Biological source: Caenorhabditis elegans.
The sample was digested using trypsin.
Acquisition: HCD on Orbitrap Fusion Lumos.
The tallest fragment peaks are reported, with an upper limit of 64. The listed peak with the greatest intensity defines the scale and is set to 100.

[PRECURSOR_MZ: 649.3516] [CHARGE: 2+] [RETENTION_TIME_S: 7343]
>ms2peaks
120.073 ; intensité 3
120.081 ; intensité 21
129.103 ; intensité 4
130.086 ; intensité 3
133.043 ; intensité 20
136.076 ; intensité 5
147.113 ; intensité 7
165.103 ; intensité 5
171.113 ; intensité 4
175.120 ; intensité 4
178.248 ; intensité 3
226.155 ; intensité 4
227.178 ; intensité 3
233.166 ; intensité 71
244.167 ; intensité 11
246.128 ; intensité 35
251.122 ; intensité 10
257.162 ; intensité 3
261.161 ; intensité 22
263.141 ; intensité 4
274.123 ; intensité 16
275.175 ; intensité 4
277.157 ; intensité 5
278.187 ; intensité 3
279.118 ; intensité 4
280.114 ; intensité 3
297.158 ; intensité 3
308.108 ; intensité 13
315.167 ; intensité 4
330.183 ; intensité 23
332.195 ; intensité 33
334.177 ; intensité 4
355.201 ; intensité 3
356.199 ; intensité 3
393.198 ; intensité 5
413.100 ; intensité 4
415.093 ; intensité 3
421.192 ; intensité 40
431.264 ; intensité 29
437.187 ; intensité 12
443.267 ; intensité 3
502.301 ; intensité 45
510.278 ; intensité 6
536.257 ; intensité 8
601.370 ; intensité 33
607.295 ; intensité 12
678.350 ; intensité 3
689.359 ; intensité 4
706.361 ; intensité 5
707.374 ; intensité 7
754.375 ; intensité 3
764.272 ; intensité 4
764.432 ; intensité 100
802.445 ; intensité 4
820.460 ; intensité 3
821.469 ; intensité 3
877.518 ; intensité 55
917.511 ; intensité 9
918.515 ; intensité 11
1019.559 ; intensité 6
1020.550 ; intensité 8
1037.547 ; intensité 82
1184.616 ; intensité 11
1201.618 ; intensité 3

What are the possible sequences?
1. LFC[+57.0215]IYVAVGQK | confident

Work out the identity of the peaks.
120.081: immonium F, 129.103: y1-H2O, 130.086: y1-NH3, 133.043: immonium C(cam), 136.076: immonium Y, 147.113: y1, 171.113: int(VA), 233.166: a2, 246.128: int(C[+57.0215]I-CO), 257.162: y2-H2O, 261.161: b2, 263.141: int(YV), 274.123: int(C[+57.0215]I), 275.175: y2, 277.157: int(IY), 280.114: int(FC[+57.0215]-CO), 308.108: int(FC[+57.0215]), 315.167: y3-NH3, 332.195: y3, 334.177: int(YVA), 393.198: a3, 421.192: b3, 431.264: y4, 437.187: int(C[+57.0215]IY), 502.301: y5, 536.257: int(C[+57.0215]IYV), 601.370: y6, 764.432: y7, 877.518: y8, 1037.547: y9, 1184.616: y10

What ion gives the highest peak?
m/z 764.432 corresponds to y7, i.e. the last 7 residues (YVAVGQK), charge 1+.

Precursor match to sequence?
-1.1 ppm, based on a calculated m/z of 649.3523.